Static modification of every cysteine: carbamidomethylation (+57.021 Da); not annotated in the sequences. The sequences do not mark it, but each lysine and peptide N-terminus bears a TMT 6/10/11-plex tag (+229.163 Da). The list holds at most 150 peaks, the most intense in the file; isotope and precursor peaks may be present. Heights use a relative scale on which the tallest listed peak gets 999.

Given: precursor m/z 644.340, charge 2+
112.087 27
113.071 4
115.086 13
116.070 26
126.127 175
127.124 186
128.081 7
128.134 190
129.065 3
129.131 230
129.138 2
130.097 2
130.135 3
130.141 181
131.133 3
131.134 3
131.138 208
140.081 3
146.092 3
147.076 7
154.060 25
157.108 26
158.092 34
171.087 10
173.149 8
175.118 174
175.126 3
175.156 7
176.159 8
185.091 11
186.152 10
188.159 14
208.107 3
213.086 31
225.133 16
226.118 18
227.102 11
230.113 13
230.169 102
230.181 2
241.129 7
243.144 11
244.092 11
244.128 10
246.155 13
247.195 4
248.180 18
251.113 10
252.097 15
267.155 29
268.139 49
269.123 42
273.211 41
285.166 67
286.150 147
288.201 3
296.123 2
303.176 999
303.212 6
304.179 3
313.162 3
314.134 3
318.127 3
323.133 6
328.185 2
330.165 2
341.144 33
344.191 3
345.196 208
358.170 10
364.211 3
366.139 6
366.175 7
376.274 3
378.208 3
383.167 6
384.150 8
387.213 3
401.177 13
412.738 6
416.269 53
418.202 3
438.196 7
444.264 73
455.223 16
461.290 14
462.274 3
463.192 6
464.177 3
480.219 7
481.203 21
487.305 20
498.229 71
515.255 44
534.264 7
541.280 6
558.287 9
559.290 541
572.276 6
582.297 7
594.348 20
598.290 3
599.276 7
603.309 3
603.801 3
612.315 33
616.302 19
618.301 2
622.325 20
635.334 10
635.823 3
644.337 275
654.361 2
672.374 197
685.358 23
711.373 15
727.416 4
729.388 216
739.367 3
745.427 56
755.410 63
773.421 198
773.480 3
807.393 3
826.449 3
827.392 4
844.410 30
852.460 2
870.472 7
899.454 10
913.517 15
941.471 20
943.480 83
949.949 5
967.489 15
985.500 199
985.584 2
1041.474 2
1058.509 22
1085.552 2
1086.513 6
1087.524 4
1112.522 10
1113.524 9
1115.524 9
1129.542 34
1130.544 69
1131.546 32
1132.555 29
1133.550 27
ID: DVDLTPDQR
Confidence in the match: secure, 99%
PTMs: only the fixed ones | Theoretical neutral mass: 1286.6669 Da | Backbone bonds with an ion: 8 of 8 | Organism: Chlamydomonas reinhardtii | Precursor neutral mass: 1286.665 Da
Fragment matches: 175.12 y1; 303.18 y2; 418.20 y3; 515.26 y4; 616.30 y5; 729.39 y6; 844.41 y7; 943.48 y8; 345.20 b1; 444.26 b2; 559.29 b3; 672.37 b4; 773.42 b5; 870.47 b6; 985.50 b7; 157.11 y1-H2O; 158.09 y1-NH3; 285.17 y2-H2O; 286.15 y2-NH3; 401.18 y3-NH3; 498.23 y4-NH3; 598.29 y5-H2O; 599.28 y5-NH3; 711.37 y6-H2O; 827.39 y7-NH3; 541.28 b3-H2O; 654.36 b4-H2O; 755.41 b5-H2O; 852.46 b6-H2O; 967.49 b7-H2O; 416.27 a2; 745.43 a5; 635.33 precursor-H2O^2; 635.82 precursor-NH3^2; 644.34 precursor^2; 185.09 int. PD-CO; 213.09 int. PD; 244.09 int. DQ; 296.12 int. TPD-H2O; 314.13 int. TPD; 328.19 int. VDL; 330.17 int. DLT; 341.14 int. PDQ; 112.09 immonium R-NH3; 230.17 intact tag; 126.13 tag reporter; 127.12 tag reporter; 128.13 tag reporter; 129.13 tag reporter; 129.14 tag reporter; 130.14 tag reporter; 130.14 tag reporter; 131.13 tag reporter; 131.13 tag reporter; 131.14 tag reporter; 304.18 y2 13C

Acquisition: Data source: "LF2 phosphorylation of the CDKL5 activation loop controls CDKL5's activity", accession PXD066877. The sample material stems from Chlamydomonas reinhardtii. Sample conditions: method: TMT 6-plex, Q Exactive Plus. The peptides come from proteins digested with trypsin. MS2 fragmentation method: HCD.